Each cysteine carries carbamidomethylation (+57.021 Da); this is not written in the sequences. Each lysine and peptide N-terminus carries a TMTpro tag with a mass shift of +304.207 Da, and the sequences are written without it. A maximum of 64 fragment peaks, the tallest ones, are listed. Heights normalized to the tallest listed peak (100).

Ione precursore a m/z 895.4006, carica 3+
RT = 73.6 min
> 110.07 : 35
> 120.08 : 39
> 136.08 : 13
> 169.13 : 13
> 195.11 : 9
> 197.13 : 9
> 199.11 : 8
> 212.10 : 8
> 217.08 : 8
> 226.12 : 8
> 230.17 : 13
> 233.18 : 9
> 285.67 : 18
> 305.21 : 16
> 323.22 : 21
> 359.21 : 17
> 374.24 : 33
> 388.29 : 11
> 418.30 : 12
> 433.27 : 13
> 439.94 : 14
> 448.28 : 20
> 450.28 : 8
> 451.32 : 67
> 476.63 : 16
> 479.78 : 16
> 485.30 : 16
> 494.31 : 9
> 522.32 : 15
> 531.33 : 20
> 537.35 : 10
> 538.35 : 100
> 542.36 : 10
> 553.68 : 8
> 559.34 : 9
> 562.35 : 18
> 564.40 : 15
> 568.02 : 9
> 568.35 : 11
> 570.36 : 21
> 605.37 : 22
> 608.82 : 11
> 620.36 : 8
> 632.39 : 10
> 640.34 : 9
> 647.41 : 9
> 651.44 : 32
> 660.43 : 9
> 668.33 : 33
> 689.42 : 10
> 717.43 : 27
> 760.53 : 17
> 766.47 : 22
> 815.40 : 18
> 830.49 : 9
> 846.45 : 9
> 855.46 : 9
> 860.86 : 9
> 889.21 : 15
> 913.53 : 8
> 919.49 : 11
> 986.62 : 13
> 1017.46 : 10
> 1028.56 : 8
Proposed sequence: S[+79.9663]PVFSDEDS[+79.9663]DLDFDISK
Assignment confidence: 98%
Competing matches: none close
Modifications: phosphorylation on S1 and phosphorylation on S9; Chemical formula: C99[13C]14H174N20[15N]4O46P2; Bond coverage: 9 of 16; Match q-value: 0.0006; Protein's organism: Homo sapiens; Measured neutral mass: 2683.180 Da
Fragment matches: 120.08 imm F; 305.21 whole tag; 451.32 y1; 538.35 y2; 570.36 b3-H3PO4; 640.34 a3; 651.44 y3; 668.33 b3; 717.43 b4-H3PO4; 766.47 y4; 815.40 b4; 913.53 y5; 919.49 b6-H3PO4; 1017.46 b6; 1028.56 y6

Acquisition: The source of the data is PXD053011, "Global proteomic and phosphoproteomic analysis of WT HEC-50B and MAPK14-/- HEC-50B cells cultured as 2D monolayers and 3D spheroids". Taxon: Homo sapiens. The sample: strain: HEC-50B; material: cells; time: 12 days culture; extract: phosphopeptides (Fe-NTA enrichment); mixed conditions: wild type and MAPK14 knockout, 2D monolayer and 3D spheroid; fraction: 4. Protease: trypsin. Instrument: Orbitrap Exploris 480 (fragmentation by HCD).